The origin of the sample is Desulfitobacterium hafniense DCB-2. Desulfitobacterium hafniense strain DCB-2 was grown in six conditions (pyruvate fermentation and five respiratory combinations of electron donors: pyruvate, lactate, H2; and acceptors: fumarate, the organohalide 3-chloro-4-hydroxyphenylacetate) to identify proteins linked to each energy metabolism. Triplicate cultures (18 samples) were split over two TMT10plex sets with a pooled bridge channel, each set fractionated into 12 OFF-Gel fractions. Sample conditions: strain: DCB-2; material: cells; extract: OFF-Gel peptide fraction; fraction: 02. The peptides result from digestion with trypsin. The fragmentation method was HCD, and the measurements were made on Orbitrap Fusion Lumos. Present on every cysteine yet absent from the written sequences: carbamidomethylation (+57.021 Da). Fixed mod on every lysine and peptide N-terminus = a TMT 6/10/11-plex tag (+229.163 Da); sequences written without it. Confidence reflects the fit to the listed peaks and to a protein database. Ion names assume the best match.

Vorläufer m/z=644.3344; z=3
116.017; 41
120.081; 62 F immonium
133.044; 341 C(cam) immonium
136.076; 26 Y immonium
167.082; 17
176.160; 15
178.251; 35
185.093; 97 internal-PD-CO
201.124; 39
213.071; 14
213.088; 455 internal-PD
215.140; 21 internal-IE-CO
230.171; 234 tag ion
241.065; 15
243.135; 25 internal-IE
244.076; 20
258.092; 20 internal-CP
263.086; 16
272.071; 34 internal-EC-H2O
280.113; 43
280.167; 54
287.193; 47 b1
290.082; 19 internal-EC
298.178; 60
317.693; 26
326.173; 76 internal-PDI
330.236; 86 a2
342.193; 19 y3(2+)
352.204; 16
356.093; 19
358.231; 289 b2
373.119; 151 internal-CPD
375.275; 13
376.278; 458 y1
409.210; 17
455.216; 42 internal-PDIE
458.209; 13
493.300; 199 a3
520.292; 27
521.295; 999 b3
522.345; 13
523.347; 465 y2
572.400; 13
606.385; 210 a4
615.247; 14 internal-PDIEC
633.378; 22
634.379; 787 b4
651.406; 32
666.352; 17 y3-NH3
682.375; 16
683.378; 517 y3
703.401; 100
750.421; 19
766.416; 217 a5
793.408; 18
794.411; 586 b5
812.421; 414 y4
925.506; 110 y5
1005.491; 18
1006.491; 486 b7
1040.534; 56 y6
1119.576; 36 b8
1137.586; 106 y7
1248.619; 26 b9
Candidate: GAYICPDIECFK, 99%
Modifications: only the fixed ones
Chemical formula: C81[13C]8H137N17[15N]2O24S2
Calculated monoisotopic mass: 1929.9734 Da
Matched intensity: 91%
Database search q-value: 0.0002
Neutral mass: 1929.981 Da
Residues the ladder does not order: none